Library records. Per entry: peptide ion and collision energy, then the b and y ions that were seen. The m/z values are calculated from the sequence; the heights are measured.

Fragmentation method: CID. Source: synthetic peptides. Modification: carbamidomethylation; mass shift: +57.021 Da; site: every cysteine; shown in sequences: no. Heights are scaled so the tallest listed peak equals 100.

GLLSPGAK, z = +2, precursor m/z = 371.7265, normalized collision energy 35
171.1128 30 b2
284.1969 16 b3
286.6738 5 y6++
343.2158 1 y7++
459.2562 35 y5
572.3402 100 y6

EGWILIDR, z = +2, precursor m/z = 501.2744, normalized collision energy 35
175.1190 7 y1
187.0713 6 b2
258.6606 2 y4++
290.1459 59 y2
315.2027 2 y5++
373.1506 17 b3
403.2299 77 y3
408.2423 11 y6++
436.7531 2 y7++
486.2347 17 b4
516.3140 100 y4
599.3188 8 b5
629.3981 36 y5
712.4028 5 b6
815.4774 4 y6
827.4298 2 b7
872.4988 1 y7

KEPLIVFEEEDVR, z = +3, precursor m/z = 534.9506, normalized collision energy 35
175.1190 10 y1
258.1448 2 b2
259.6321 2 y4++
274.1874 16 y2
291.1865 2 b5++
324.1534 9 y5++
340.7207 23 b6++
388.6747 11 y6++
389.2143 25 y3
414.2549 38 b7++
462.2089 84 y7++
468.2816 6 b4
478.7762 100 b8++
511.7431 34 y8++
518.2569 42 y4
543.2975 12 b9++
568.2852 3 y9++
581.3657 53 b5
607.8188 32 b10++
647.2995 60 y5
665.3323 25 b11++
673.3535 5 y11++
680.4341 73 b6
714.8665 40 b12++
737.8748 2 y12++
776.3421 36 y6
827.5026 16 b7
923.4105 25 y7
956.5452 9 b8
1022.4789 2 y8

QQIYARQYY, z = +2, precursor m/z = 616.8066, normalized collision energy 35
182.0812 23 y1
257.1244 12 b2
345.1445 34 y2
350.6743 1 y5++
370.2085 13 b3
432.2060 5 y6++
444.7379 4 b7++
473.2031 9 y3
488.7480 28 y7++
526.2696 71 b8++
533.2719 6 b4
552.7773 3 y8++
604.3090 4 b5
629.3042 79 y4
700.3413 86 y5
760.4100 6 b6
863.4046 100 y6
888.4686 10 b7
976.4887 39 y7
1051.5320 3 b8

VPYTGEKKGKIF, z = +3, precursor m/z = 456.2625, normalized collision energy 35
197.1284 5 b2
296.6945 5 y5++
360.7420 26 y6++
504.2979 10 y9++
544.8086 5 b10++
585.8295 51 y10++
592.3817 5 y5
601.3506 8 b11++
634.3559 100 y11++
647.3035 8 b6

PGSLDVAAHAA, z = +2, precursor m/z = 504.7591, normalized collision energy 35
155.0815 3 b2
161.0921 1 y2
242.1135 8 b3
298.1510 11 y3
327.6639 7 y7++
355.1976 7 b4
369.1881 12 y4
384.2060 2 y8++
424.7167 100 b9++
427.7220 6 y9++
440.2252 31 y5
456.2327 3 y10++
460.2352 91 b10++
470.2245 41 b5
539.2936 33 y6
569.2930 11 b6
640.3301 11 b7
654.3206 25 y7
711.3672 14 b8
767.4046 9 y8
848.4261 8 b9
854.4366 13 y9
911.4581 11 y10

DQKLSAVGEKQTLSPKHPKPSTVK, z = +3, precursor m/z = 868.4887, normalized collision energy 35
347.2289 1 y3
371.7083 1 b7++
372.1878 4 b3
400.2191 1 b8++
447.2638 3 y8++
485.2718 12 b4
511.3113 2 y9++
531.3137 15 y5
559.8376 6 y10++
572.3038 3 b5
592.8171 2 b11++
603.3537 5 y11++
643.3409 5 b6
659.4086 4 y6
699.8830 2 b13++
710.4196 3 y13++
742.4094 7 b7
743.3990 7 b14++
756.4614 30 y7
774.4489 6 y14++
791.9254 1 b15++
799.4308 4 b8
838.4963 13 y15++
855.9729 4 b16++
893.5203 15 y8
903.0176 4 y16++
924.5023 4 b17++
928.4734 5 b9
931.5283 43 y17++
973.0287 5 b18++
981.0626 30 y18++
1016.5811 26 y19++
1021.6153 2 y9
1037.0762 20 b19++
1056.5684 3 b10
1060.0972 100 y20++
1085.6025 1 b20++
1116.6392 79 y21++
1118.6681 15 y10
1129.1185 2 b21++
1179.6425 2 b22++
1180.6866 18 y22++
1205.7001 8 y11
1229.1766 10 b23++
1318.7842 2 y12
1398.7587 3 b13
1419.8318 2 y13
1485.7908 4 b14

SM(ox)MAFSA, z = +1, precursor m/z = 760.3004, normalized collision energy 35
235.0747 3 b2
366.1152 11 b3
395.1925 2 y4
437.1523 38 b4
526.2330 22 y5
584.2207 100 b5
671.2527 64 b6
673.2684 1 y6

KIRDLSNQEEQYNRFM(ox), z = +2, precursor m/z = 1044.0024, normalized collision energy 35
513.3143 14 b4
874.3876 14 y6
887.9452 21 b14++
961.4794 21 b15++
979.9549 29 y15++
1003.4302 100 y7
1084.5746 14 b9
1213.6172 21 b10
1574.6904 14 y12

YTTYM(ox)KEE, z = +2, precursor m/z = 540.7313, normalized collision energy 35
265.1183 38 b2
277.1030 2 y2
358.1520 3 y5++
366.1660 2 b3
405.1980 12 y3
408.6758 22 y6++
459.1997 5 y7++
467.2048 21 b7++
529.2293 5 b4
552.2334 17 y4
676.2647 3 b5
715.2967 31 y5
804.3597 4 b6
816.3444 100 y6
917.3921 7 y7
933.4022 25 b7

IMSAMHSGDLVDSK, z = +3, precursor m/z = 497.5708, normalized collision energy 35
234.1448 7 y2
245.1318 10 b2
479.2354 3 y9++
544.7557 2 y10++
580.2742 3 y11++
623.7902 100 y12++
629.2838 9 b12++
689.3105 26 y13++
820.4047 1 y8

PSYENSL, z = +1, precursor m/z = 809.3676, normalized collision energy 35
333.1768 9 y3
348.1554 15 b3
462.2195 5 y4
477.1980 100 b4
591.2409 78 b5
625.2828 38 y5
678.2729 65 b6
712.3148 8 y6

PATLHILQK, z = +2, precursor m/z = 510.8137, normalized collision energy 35
147.1128 2 y1
169.0972 9 b2
251.1734 2 y4++
270.1448 16 b3
275.1714 6 y2
317.1896 2 b6++
319.7029 4 y5++
373.7316 2 b7++
376.2449 2 y6++
383.2289 6 b4
388.2554 19 y3
426.7687 23 y7++
437.7609 6 b8++
462.2873 23 y8++
501.3395 100 y4
520.2878 10 b5
633.3719 18 b6
638.3984 42 y5
746.4559 17 b7
751.4825 17 y6
852.5302 37 y7
874.5145 20 b8
923.5673 8 y8